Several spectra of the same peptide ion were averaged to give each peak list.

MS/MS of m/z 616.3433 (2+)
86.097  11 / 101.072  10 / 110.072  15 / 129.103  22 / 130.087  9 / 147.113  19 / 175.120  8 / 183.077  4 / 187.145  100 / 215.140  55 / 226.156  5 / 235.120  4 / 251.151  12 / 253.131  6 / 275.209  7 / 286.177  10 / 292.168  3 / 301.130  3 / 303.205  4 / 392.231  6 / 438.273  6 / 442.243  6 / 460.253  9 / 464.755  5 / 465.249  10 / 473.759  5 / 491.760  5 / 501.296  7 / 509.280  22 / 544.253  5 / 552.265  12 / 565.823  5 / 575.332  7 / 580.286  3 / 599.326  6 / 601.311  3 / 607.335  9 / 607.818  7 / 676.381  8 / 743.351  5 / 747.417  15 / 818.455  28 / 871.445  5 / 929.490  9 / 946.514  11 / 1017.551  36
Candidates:
#1 TLAQAATHYKK (prob. 99%)
Modifications: none
Formula: C55H90N16O16
Protein match: Methyl-accepting chemotaxis protein II (tar, P07017)
Position in protein: 96-106
Order not shown by the fragments: none
Interpreted peaks: 86.097 (imm. L/I), 101.072 (imm. Q), 110.072 (imm. H), 129.103 (y_1-18), 130.087 (y_1-17), 147.113 (y_1), 187.145 (a_2), 215.140 (b_2), 275.209 (y_2), 286.177 (b_3), 292.168 (internal YK), 301.130 (internal HY), 438.273 (y_3), 464.755 (y_8-18(2+)), 465.249 (y_8-17(2+)), 473.759 (y_8(2+)), 509.280 (y_9(2+)), 565.823 (y_10(2+)), 575.332 (y_4), 607.335 (prec-18(2+)), 676.381 (y_5), 747.417 (y_6), 818.455 (y_7), 929.490 (y_8-17), 946.514 (y_8), 1017.551 (y_9)

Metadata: The origin of the sample is Escherichia coli. Which fragmentation method? HCD.